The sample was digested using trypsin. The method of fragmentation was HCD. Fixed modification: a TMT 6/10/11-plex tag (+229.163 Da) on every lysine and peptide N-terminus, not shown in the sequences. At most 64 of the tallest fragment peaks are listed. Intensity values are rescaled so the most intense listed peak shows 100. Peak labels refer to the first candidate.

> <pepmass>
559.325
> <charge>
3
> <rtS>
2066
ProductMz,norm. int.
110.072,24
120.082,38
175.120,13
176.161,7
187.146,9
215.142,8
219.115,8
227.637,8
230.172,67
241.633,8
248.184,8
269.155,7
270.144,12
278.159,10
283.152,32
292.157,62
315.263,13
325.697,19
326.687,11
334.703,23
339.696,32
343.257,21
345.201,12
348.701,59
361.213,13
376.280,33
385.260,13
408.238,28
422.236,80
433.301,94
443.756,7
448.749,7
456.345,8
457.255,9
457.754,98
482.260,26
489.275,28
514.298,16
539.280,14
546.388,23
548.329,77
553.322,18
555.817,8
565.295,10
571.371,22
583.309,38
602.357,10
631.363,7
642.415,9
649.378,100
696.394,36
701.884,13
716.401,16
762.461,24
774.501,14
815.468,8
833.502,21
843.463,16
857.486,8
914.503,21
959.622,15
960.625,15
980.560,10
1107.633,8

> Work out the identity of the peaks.
* 376.280 = y1
* 433.301 = y2
* 548.329 = y3
* 649.378 = y4
* 762.461 = y5
* 833.502 = y6
* 345.201 = b1
* 482.260 = b2
* 241.633 = b2^2
* 583.309 = b3
* 292.157 = b3^2
* 696.394 = b4
* 348.701 = b4^2
* 843.463 = b5
* 422.236 = b5^2
* 914.503 = b6
* 457.754 = b6^2
* 514.298 = b7^2
* 631.363 = y4-H2O
* 565.295 = b3-H2O
* 283.152 = b3-H2O^2
* 339.696 = b4-H2O^2
* 448.749 = b6-H2O^2
* 555.817 = b8-H2O^2
* 815.468 = a5
* 553.322 = p-H2O^3
* 187.146 = int TL-CO
* 215.142 = int TL
* 219.115 = int FA
* 110.072 = immonium H
* 120.082 = immonium F
* 230.172 = tag ion

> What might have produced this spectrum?
DHTLFALTDGK - 0.99

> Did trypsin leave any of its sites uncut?
None present.

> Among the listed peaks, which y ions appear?
y1, y2, y3, y4, y5 and y6.